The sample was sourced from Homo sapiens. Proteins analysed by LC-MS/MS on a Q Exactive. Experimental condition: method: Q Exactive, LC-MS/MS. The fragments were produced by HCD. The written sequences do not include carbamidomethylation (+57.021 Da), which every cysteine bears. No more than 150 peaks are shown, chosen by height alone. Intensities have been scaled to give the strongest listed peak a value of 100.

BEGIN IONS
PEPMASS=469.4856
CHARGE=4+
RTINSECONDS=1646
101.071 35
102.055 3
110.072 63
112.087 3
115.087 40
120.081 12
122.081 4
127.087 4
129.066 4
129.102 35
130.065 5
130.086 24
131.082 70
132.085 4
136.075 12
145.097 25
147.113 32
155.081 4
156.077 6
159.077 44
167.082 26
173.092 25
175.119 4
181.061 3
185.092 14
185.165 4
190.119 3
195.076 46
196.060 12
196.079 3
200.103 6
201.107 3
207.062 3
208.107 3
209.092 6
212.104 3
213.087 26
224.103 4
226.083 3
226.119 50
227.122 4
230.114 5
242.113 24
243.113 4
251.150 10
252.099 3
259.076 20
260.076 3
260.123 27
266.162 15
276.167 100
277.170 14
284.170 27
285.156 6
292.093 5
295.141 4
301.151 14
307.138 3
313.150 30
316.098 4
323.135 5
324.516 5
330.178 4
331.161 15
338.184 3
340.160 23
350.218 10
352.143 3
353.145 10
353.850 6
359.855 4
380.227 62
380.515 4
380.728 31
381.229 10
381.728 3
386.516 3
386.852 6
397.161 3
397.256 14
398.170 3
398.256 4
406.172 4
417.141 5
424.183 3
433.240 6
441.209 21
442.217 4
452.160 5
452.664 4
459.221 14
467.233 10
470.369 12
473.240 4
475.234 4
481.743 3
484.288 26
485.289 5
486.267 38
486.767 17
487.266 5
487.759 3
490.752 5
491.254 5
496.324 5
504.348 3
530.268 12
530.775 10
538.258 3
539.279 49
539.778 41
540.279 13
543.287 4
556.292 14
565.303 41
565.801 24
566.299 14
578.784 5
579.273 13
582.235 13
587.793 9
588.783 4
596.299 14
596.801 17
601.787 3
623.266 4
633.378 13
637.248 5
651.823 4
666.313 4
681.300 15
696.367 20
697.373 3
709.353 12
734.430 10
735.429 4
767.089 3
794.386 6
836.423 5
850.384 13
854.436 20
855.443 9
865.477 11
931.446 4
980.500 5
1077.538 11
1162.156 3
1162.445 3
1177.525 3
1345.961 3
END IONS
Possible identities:
1) SATAQPQNPDMTHVIHK: confident, 99%
Modifications: none
Chemical formula: C79H127N25O26S
Theoretical neutral mass: 1873.9105 Da
Error: +1.5 ppm
Backbone bonds with an ion: 14 of 16
Protein match: Endoplasmic reticulum-Golgi intermediate compartment protein 1 (ERGIC1, Q969X5)
Species: Homo sapiens
Observed mass: 1873.913 Da
Order taken from the database: S1-A2, P6-Q7
Matched peaks: 147.113 = y1; 284.170 = y2; 397.256 = y3; 496.324 = y4; 633.378 = y5; 734.430 = y6; 865.477 = y7; 433.240 = y7(2+); 980.500 = y8; 490.752 = y8(2+); 1077.538 = y9; 539.279 = y9(2+); 359.855 = y9(3+); 596.299 = y10(2+); 159.077 = b2; 260.123 = b3; 331.161 = b4; 459.221 = b5; 129.102 = y1-H2O; 130.086 = y1-NH3; 266.162 = y2-H2O; 380.227 = y3-NH3; 481.743 = y8-H2O(2+); 530.268 = y9-H2O(2+); 587.793 = y10-NH3(2+); 651.823 = y11-NH3(2+); 242.113 = b3-H2O; 313.150 = b4-H2O; 441.209 = b5-H2O; 538.258 = b6-H2O; 666.313 = b7-H2O; 681.300 = b13-H2O(2+); 131.082 = a2; 145.097 = int(AT-CO); 155.081 = int(AT-H2O); 173.092 = int(AT); 185.092 = int(PD-CO); 200.103 = int(AQ); 212.104 = int(NP); 213.087 = int(PD); 226.119 = int(QP); 251.150 = int(IH); 301.151 = int(TAQ); 338.184 = int(THV); 340.160 = int(PQN); 350.218 = int(HVI); 582.235 = int(PDMTH); 101.071 = immonium Q; 110.072 = immonium H; 132.085 = a2 M+1; 227.122 = int(QP) M+1; 381.229 = y3-NH3 M+1; 398.256 = y3 M+1; 442.217 = b5-H2O M+1; 491.254 = y8(2+) M+1; 530.775 = y9-H2O(2+) M+1; 539.778 = y9(2+) M+1; 540.279 = y9(2+) M+2; 596.801 = y10(2+) M+1; 735.429 = y6 M+1